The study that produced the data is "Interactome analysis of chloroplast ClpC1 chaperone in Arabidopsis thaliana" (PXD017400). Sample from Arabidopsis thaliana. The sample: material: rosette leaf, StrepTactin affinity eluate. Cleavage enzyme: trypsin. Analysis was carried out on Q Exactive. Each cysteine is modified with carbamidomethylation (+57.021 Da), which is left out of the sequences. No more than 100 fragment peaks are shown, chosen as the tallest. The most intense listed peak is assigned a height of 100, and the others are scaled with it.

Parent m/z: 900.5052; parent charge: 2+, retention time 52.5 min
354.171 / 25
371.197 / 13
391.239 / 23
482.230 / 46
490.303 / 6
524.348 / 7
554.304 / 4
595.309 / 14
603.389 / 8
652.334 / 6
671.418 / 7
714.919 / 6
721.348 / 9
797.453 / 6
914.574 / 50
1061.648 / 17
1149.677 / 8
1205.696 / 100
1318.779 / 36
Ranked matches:
#1 (pyro)-QELQLGSFPTILVFPK, 0.99
PTMs: cyclisation to pyroglutamate on the N-terminus
Error: +5.0 ppm
Explained intensity: 96%
Cleavages seen: 9 of 15
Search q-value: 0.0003
Fragment assignments:
mz,ion
354.171,b(3)
371.197,internal ELQ
391.239,y(3)
482.230,b(4)
490.303,y(4)
524.348,internal PTILV
595.309,b(5)
603.389,y(5)
652.334,b(6)
671.418,internal PTILVF
714.919,y(13)-H2O^2+
721.348,b(7)-H2O
914.574,y(8)
1061.648,y(9)
1205.696,y(11)
1318.779,y(12)